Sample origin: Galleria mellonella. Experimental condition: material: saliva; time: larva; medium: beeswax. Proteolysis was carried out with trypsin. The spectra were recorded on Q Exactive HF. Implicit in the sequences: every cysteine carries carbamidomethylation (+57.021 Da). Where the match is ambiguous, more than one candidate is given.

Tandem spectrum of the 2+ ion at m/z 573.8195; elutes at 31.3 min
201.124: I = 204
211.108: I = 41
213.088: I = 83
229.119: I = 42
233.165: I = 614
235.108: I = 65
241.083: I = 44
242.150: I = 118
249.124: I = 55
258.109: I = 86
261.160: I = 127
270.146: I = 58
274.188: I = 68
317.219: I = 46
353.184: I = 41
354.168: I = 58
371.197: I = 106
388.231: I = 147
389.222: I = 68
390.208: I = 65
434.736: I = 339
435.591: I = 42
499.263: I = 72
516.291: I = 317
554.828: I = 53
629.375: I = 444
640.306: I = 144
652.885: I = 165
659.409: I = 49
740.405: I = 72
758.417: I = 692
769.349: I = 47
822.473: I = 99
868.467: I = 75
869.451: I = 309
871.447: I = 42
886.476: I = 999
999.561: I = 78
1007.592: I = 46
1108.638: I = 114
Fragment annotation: 233.17 (a2); 242.15 (int LQ); 258.11 (int QE); 261.16 (b2); 274.19 (y2); 388.23 (y3); 389.22 (b3); 434.74 (y7-H2O++); 499.26 (y4-NH3); 516.29 (y4); 629.38 (y5); 740.41 (y6-H2O); 758.42 (y6); 868.47 (y7-H2O); 869.45 (y7-NH3); 886.48 (y7); 999.56 (y8)
Interpretation: FLQELQNVR
Estimated confidence: 99%
Modifications: none
Calculated monoisotopic mass: 1145.6193 Da
Cleavages seen: 7 of 8
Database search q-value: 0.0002
Neutral mass: 1145.624 Da
Order taken from the database: V8-R9